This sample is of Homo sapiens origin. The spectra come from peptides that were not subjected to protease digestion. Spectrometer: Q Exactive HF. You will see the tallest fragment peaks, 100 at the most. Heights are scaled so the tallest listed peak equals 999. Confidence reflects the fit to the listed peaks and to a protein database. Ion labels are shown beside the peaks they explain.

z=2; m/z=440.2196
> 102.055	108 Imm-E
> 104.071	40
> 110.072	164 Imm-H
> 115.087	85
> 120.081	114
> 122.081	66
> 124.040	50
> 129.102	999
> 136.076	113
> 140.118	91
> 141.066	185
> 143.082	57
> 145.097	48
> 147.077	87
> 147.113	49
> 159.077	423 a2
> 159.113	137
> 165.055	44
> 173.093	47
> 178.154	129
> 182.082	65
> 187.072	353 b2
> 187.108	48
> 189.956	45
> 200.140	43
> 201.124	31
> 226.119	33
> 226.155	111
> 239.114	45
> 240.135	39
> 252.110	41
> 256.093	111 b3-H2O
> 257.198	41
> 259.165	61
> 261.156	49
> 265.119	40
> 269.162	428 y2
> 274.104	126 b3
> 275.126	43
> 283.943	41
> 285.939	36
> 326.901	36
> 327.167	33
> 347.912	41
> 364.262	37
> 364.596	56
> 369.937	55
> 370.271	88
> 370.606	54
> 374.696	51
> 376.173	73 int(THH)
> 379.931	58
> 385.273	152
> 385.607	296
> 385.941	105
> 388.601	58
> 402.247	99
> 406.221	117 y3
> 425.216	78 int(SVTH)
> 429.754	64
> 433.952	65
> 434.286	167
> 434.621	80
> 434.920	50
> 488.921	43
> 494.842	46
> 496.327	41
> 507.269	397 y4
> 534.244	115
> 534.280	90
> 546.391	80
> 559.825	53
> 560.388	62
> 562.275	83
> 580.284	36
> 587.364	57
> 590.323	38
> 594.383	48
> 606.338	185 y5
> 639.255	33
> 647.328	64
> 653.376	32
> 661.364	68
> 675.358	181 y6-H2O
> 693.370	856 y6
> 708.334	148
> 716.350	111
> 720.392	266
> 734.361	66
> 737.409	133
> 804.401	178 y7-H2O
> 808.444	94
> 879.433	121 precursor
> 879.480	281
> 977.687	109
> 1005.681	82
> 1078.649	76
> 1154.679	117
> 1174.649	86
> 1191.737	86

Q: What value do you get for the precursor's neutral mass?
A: The m/z less the proton mass (1.00728), all multiplied by 2, is 878.425 Da.

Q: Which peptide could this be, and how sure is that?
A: GESVTHHI 0.99

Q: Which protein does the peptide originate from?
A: Guanine nucleotide-binding protein-like 1 (GNL1, P36915), residues 53 to 60.

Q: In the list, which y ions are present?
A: y2, y3, y4, y5 and y6.